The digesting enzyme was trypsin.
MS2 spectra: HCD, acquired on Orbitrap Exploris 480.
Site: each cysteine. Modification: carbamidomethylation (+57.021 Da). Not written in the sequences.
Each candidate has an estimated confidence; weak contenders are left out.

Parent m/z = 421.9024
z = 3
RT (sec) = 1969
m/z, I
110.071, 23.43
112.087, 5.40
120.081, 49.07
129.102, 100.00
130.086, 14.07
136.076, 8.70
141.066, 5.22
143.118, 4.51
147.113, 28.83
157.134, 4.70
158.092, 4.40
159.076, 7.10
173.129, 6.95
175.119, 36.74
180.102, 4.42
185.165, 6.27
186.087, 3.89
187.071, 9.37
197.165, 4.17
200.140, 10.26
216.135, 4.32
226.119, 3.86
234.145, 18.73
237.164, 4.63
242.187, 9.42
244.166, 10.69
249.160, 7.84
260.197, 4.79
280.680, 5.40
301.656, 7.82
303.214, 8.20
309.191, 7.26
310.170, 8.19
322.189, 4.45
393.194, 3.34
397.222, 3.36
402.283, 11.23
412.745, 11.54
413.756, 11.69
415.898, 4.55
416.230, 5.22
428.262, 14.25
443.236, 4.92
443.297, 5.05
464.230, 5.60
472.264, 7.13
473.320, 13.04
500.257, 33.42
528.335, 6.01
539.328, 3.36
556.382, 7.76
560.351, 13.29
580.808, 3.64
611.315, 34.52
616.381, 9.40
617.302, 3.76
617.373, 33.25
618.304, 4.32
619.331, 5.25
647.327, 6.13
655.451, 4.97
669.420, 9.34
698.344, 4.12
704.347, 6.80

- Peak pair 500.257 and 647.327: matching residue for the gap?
  The gap comes to 147.070. The residue that fits is phenylalanine (F), residue mass 147.068.

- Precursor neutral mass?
  It is 1262.685 Da, since (m/z − 1.00728) × 3 gives that value.

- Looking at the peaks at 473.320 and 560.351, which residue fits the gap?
  The distance between the peaks is 87.031, which fits the residue mass of serine (S), 87.032.

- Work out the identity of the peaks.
  imm(R-NH3) = 112.087 | imm(F) = 120.081 | b3^2 = 158.092 | y1 = 175.119 | y4^2 = 237.164 | y5^2 = 280.680 | y2 = 303.214 | y6^2 = 309.191 | y3 = 402.283 | precursor-H2O^3 = 415.898 | precursor-NH3^3 = 416.230 | b4 = 443.236 | a5 = 472.264 | y4 = 473.320 | b5 = 500.257 | y5 = 560.351 | y6 = 617.373 | a6 = 619.331 | b6 = 647.327 | b7 = 704.347

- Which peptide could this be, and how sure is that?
  TRGQGFGSAVKR (99%)

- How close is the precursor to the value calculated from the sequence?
  Theoretical m/z = 421.9021, thus error = +0.8 ppm.

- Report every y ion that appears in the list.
  y1, y2, y3, y4, y5 and y6.

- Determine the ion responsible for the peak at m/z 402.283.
  Peak at m/z 402.283, assigned y3: the last 3 residues (VKR), charge 1+.

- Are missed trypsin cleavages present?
  2 missed: after R2 and K11.